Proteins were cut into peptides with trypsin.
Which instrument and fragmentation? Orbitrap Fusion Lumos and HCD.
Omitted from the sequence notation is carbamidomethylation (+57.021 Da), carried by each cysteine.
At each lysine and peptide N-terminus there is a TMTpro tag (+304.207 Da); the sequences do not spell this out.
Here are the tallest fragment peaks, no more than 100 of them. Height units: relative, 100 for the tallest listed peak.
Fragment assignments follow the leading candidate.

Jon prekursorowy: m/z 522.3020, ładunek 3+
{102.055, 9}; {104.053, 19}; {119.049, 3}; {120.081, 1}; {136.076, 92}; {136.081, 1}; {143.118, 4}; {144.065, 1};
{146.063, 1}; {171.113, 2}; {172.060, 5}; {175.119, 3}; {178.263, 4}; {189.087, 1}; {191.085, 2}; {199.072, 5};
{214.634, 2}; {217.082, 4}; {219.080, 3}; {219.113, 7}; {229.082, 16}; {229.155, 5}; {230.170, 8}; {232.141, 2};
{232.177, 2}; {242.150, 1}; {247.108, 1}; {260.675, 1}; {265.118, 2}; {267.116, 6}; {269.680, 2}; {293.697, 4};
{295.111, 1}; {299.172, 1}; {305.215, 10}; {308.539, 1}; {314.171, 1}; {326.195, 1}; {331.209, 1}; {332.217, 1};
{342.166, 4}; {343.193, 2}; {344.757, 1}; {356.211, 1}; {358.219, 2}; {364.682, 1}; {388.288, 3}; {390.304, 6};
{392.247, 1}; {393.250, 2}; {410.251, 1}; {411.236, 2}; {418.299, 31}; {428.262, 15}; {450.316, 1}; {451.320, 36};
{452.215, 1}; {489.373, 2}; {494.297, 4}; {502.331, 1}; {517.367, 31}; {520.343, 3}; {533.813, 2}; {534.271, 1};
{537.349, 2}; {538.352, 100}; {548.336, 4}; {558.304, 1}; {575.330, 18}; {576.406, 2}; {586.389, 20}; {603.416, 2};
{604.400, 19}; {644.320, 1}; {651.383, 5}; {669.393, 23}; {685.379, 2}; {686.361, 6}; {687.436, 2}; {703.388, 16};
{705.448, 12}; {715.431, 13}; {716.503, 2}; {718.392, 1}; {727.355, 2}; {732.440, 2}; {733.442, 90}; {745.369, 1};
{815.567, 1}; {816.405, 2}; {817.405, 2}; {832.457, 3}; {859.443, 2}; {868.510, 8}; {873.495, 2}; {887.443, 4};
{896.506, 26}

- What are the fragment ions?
  y1 +K at 451.320, y2 +S at 538.352, y2++ at 269.680, y3 +M at 669.393, y4 +Y at 832.457, b1 +L at 418.299, b2 +V at 517.367, b3 +S at 604.400, b4 +E at 733.442, b5 +Y at 896.506, y2-H2O at 520.343, y2-H2O++ at 260.675, y3-H2O at 651.383, y3-H2O++ at 326.195, b3-H2O at 586.389, b4-H2O at 715.431, a1 at 390.304, a2 at 489.373, a3 at 576.406, a4 at 705.448, a5 at 868.510, internal SE-CO at 189.087, internal MS-CO at 191.085, internal SE-H2O at 199.072, internal SE at 217.082, internal MS at 219.080, internal YM-CO at 267.116, internal YM at 295.111, Imm-E at 102.055, Imm-M at 104.053, Imm-Y at 136.076, cleaved tag at 305.215

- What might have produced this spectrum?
  LVSEYMSK
Chance of being right: 99%
Runners-up: none found

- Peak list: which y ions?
  y1, y2, y3 and y4.

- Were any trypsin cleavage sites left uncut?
  Missed cleavages: none.